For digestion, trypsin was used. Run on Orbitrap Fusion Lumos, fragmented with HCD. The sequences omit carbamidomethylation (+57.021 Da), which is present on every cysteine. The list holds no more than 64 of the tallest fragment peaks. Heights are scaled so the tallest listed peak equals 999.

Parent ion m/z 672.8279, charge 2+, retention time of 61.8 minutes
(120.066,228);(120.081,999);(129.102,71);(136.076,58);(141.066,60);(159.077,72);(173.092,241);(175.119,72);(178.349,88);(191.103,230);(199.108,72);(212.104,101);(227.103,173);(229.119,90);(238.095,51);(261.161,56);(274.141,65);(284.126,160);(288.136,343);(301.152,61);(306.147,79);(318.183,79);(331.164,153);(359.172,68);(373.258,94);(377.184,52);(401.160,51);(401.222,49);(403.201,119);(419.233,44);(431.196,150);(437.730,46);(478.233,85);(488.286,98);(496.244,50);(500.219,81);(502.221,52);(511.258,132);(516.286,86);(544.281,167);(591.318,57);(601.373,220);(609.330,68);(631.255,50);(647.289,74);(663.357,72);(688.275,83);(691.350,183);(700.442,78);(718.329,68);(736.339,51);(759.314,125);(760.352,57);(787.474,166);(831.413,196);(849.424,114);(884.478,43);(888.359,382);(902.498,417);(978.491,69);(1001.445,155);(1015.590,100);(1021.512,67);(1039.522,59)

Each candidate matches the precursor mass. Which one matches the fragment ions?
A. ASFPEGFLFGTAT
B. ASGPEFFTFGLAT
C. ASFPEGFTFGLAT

Option A, ASFPEGFLFGTAT.

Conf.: 99%
Explained peaks: y1 = 120.066; y2 = 191.103; y5 = 496.244; y6 = 609.330; y10 = 1039.522; b2 = 159.077; b3 = 306.147; b4 = 403.201; b7 = 736.339; b8 = 849.424; y2-H2O = 173.092; y3-H2O = 274.141; y4-H2O = 331.164; y5-H2O = 478.233; y6-H2O = 591.318; y10-H2O = 1021.512; b2-H2O = 141.066; b3-H2O = 288.136; b7-H2O = 718.329; b8-H2O = 831.413; b9-H2O = 978.491; int PE-CO = 199.108; int PE = 227.103; int FL = 261.161; int PEG = 284.126; int GFL = 318.183; int FGTA = 377.184; int LFGT = 419.233; int FPEG = 431.196; int PEGFL = 544.281; int PEGFLF = 691.350; Imm-F = 120.081